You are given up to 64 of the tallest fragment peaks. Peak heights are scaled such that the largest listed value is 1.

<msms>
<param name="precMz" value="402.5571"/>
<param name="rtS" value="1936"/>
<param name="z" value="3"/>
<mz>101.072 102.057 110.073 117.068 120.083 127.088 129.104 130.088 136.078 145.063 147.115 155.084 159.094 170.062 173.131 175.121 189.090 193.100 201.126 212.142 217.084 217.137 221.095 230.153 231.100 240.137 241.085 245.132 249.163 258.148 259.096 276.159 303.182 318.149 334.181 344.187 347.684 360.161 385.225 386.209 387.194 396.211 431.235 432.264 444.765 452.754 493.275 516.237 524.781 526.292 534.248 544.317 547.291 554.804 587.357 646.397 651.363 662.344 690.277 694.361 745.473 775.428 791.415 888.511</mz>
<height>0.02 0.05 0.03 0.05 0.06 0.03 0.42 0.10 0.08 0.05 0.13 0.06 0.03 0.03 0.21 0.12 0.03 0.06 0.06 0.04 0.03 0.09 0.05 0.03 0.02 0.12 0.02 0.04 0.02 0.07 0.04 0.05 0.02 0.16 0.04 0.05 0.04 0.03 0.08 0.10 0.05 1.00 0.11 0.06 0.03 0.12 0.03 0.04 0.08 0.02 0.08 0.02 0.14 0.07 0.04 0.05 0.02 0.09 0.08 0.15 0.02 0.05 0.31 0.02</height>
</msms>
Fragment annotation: 147.115 (y1), 276.159 (y2), 534.248 (y4), 662.344 (y5), 775.428 (y6), 888.511 (y7), 444.765 (y7^2), 526.292 (y8^2), 554.804 (y9^2), 155.084 (b2), 318.149 (b3), 431.235 (b4), 544.317 (b5), 129.104 (y1-H2O), 130.088 (y1-NH3), 258.148 (y2-H2O), 387.194 (y3-H2O), 516.237 (y4-H2O), 127.088 (a2), 334.181 (internal GYL), 102.057 (imm(E)), 136.078 (imm(Y))
Assignment: PGYLIKEEEK (firm, 99%)
Mods: none
Monoisotopic mass: 1204.6340 Da
Matched intensity: 33%
Backbone bonds with an ion: 8 of 9
Organism: Carnobacterium divergens
Precursor neutral mass: 1204.649 Da
Residues whose order the peaks leave open: none

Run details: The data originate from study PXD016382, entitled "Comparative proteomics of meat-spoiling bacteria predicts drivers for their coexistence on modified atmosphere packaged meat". Recorded for this sample: material: bacterial cells; medium: meat simulation medium; time: exponential growth phase. Digest: trypsin. Instrument: Q Exactive HF-X, HCD.